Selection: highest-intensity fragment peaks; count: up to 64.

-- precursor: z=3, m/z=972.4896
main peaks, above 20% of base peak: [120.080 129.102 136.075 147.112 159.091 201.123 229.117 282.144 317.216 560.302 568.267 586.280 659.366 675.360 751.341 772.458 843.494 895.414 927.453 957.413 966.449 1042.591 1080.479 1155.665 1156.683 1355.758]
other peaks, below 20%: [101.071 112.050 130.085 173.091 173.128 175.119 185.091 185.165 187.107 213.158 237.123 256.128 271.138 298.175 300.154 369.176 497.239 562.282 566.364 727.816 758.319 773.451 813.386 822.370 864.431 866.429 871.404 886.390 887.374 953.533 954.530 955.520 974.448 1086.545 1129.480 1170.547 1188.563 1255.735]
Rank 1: EVASQANDAAGDGTTTATVLAQAIVNEGLK (0.90)
Mods: none; Molecular formula: C121H203N35O48; Theoretical neutral mass: 2914.4520 Da; Intensity explained: 56%; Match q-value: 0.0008; Protein match: Chaperonin GroEL 1 (groEL1, Q9KNR7); Neutral mass: 2914.447 Da; Order not shown by the fragments: E1-V2, S4-A6, N7-A9, G11-D12, G13-A17, T18-V19, A21-Q22, N26-E27, G28-L29
Assignments: {"immonium Q": 101.071, "y_1-H2O": 129.102, "y_1-NH3": 130.085, "y_1": 147.112, "int. TA": 173.091, "int. VL-CO": 185.165, "a_2": 201.123, "int. VL": 213.158, "b_2": 229.117, "int. AQA": 271.138, "b_3-H2O": 282.144, "b_3": 300.154, "y_3": 317.216, "b_4-H2O": 369.176, "b_5-H2O": 497.239, "y_5": 560.302, "b_6-H2O": 568.267, "b_6": 586.280, "y_6": 659.366, "y_7": 772.458, "y_8": 843.494, "b_9": 886.390, "y_9-H2O": 953.533, "y_9-NH3": 954.530, "b_10": 957.413, "y_10": 1042.591, "b_12": 1129.480, "y_11": 1155.665, "y_13": 1355.758}

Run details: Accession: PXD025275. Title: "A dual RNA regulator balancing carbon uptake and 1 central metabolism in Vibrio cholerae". Sample source (organism): Vibrio cholerae O1 biovar El Tor str. N16961. Experimental condition: material: cell lysate immunoprecipitate; genotype: wild type with SPA-tagged vcdP over-expression plasmid; treatment: anti-FLAG pull-down; medium: LB; time: mid-log phase. The proteins underwent trypsin digestion. The measurements used Q Exactive Plus as the mass spectrometer and HCD for fragmentation.